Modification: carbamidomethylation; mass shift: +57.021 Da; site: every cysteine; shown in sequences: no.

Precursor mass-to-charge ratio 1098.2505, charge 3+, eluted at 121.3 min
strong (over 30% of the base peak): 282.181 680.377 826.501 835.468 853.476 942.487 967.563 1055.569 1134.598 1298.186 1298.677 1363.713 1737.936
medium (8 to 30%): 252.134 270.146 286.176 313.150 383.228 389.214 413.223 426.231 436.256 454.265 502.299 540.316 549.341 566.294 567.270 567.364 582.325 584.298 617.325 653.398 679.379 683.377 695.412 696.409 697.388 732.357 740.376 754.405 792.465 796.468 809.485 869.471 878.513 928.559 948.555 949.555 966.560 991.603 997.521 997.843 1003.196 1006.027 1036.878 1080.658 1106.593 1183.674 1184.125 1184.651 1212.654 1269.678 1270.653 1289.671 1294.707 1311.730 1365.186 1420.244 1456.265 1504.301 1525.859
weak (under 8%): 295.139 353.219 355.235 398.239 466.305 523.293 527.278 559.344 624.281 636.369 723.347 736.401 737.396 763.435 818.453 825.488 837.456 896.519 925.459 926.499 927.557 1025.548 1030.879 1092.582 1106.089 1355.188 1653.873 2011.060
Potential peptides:
#1 LATPAIMGNGVGTVCLPDTIQKLPLDDLNQK: 99%
Modifications: only the fixed ones | Chemical formula: C143H242N38O46S2 | Theoretical neutral mass: 3291.7207 Da | Precursor mass error: +2.7 ppm | Bonds covered: 22 of 30 | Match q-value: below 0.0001 | Protein: Peptidase S1 domain-containing protein (NEMVEDRAFT_v1g227960, A7RGS8) | Location: 130-160 | Species: Nematostella vectensis | Precursor neutral mass: 3291.730 Da | Residues whose order the peaks leave open: L1-A2, T13-V14, C15-L16, P17-D18, T19-I20, P24-L25, N29-K31
Identified fragments:
m/z 252.134: ATP-H2O internal
m/z 270.146: ATP internal
m/z 282.181: PAI internal
m/z 286.176: b3
m/z 355.235: a4
m/z 383.228: b4
m/z 389.214: y3
m/z 413.223: PAIM internal
m/z 436.256: b5-H2O
m/z 454.265: b5
m/z 502.299: y4
m/z 549.341: b6-H2O
m/z 617.325: y5
m/z 680.377: b7-H2O
m/z 683.377: PDTIQK internal
m/z 732.357: y6
m/z 737.396: b8-H2O
m/z 763.435: y13++
m/z 869.471: b9
m/z 925.459: y8-NH3
m/z 942.487: y8
m/z 997.521: y17-NH3++
m/z 1003.196: y28+++
m/z 1006.027: y17++
m/z 1025.548: b11
m/z 1036.878: y29+++
m/z 1055.569: y9
m/z 1092.582: p-NH3+++
m/z 1106.089: y19++
m/z 1106.593: y19++ isotope
m/z 1134.598: y20++
m/z 1183.674: y10
m/z 1184.125: y21++
m/z 1212.654: y22++
m/z 1269.678: y23++
m/z 1289.671: y24-NH3++
m/z 1294.707: y11-NH3
m/z 1298.186: y24++
m/z 1298.677: y24++ isotope
m/z 1311.730: y11
m/z 1355.188: y25-NH3++
m/z 1363.713: y25++
m/z 1420.244: y26++
m/z 1504.301: y28++
m/z 1525.859: y13
m/z 1737.936: y15
m/z 2011.060: y17

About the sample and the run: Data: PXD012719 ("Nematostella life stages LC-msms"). This one is from Nematostella vectensis. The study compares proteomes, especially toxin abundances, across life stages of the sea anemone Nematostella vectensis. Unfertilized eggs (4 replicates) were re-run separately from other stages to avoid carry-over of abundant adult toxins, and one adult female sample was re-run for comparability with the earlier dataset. Proteins were proteolysed with trypsin. Acquired on Q Exactive with HCD.